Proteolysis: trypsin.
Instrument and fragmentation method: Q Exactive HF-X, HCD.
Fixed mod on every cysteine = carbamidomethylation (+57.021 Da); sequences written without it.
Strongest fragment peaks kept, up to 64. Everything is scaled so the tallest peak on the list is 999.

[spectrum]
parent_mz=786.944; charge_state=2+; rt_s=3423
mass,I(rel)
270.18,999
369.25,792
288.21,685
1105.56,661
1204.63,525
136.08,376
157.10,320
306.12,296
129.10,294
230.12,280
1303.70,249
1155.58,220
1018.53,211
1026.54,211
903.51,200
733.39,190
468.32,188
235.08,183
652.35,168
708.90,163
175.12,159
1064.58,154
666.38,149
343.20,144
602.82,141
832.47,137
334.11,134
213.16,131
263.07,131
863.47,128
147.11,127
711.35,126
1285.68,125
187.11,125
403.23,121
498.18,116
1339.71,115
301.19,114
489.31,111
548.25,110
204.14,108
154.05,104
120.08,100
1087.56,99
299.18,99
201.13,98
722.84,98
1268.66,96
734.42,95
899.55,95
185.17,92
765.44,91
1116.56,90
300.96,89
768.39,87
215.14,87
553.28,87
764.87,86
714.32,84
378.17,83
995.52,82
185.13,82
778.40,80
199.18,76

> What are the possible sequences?
(+43.01)-IIVVSDAVSKDDLR
Match confidence: 0.90

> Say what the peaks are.
175.12,y1
288.21,y2
403.23,y3
733.39,y6
832.47,y7
1018.53,y9
1105.56,y10
553.28,y10^2
1204.63,y11
602.82,y11^2
1303.70,y12
652.35,y12^2
708.90,y13^2
157.10,b1
270.18,b2
369.25,b3
468.32,b4
1285.68,b12
1268.66,b12-NH3
129.10,a1
185.17,int IV-CO
187.11,int VS
213.16,int IV